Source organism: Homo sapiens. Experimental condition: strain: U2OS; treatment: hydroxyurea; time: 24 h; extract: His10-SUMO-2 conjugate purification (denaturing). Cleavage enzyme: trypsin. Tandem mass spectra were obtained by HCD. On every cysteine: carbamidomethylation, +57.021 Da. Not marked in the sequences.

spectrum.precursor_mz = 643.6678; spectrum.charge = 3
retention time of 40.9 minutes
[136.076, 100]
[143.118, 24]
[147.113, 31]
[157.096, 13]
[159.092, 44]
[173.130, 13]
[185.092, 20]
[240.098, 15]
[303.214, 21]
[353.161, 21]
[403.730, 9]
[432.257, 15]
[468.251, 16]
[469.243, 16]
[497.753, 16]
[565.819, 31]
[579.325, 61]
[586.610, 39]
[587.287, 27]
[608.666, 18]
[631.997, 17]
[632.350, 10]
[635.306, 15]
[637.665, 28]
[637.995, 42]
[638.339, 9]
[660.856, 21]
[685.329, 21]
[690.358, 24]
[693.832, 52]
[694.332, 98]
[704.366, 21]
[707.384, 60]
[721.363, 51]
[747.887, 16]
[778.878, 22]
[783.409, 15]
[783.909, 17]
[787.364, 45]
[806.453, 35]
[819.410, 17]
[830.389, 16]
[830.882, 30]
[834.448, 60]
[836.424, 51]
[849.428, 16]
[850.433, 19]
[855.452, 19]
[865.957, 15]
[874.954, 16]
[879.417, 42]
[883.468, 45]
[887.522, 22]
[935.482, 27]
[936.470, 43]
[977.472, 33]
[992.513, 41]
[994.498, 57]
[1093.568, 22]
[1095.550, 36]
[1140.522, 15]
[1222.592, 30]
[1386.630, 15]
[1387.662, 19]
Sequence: YGGSRLSITGTEQFERK
Confidence: near certain
Elemental formula: C83H133N25O28
Calculated monoisotopic mass: 1927.9752 Da
Error: +3.3 ppm
Cleavages seen: 11 of 16
Source protein: SMC5-SMC6 complex localization factor protein 2 (SLF2, Q8IX21)
Residues: 76-92
Taxon: Homo sapiens
Stretches of unproven order: G2-S7
Annotation:
ion	m/z
y1+	147.11
y2+	303.21
y3+	432.26
y4+	579.33
y5+	707.38
y6+	836.42
y7++	469.24
y8+	994.50
y8++	497.75
y9+	1095.55
y16++	883.47
b7+	721.36
b8+	834.45
b9+	935.48
b9++	468.25
b10+	992.51
b11+	1093.57
b12+	1222.59
y5-NH3+	690.36
y6-NH3+	819.41
y8-NH3+	977.47
y16-NH3++	874.95
a8+	806.45
p-H2O+++	637.67
p-NH3+++	638.00
imm. Y	136.08